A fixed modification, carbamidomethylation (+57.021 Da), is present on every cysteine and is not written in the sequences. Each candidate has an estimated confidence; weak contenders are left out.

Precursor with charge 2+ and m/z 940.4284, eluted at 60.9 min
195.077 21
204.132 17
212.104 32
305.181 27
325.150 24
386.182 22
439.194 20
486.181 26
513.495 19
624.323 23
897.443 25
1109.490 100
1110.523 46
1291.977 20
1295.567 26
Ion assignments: 204.13: y2, 305.18: y3, 624.32: y6, 897.44: y9, 1109.49: y11, 1295.57: y12, 212.10: b2, 195.08: b2-NH3, 439.19: b5-H2O, 386.18: int(AQW), 486.18: int(PDGTD)
Sequence: NPSSAQWPDGTDFTATGK - strong, 90%
Modifications: none
Matched intensity: 76%
Cleavages seen: 7 of 17
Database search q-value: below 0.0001
Measured neutral mass: 1878.842 Da
Residues whose order the peaks leave open: N1-P2, S3-Q6, P8-D9, G10-D12, F13-A15, G17-K18

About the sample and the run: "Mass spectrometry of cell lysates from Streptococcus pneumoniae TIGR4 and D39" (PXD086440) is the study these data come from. Species in the dataset: Streptococcus pneumoniae TIGR4 and Streptococcus pneumoniae D39. Sample details: strain: TIGR4; genotype: wild type; material: cell lysate; extract: size-exclusion fractions 4-5, >10 kDa, SDS-PAGE band. Enzyme: trypsin. Acquisition instrument: Q Exactive HF.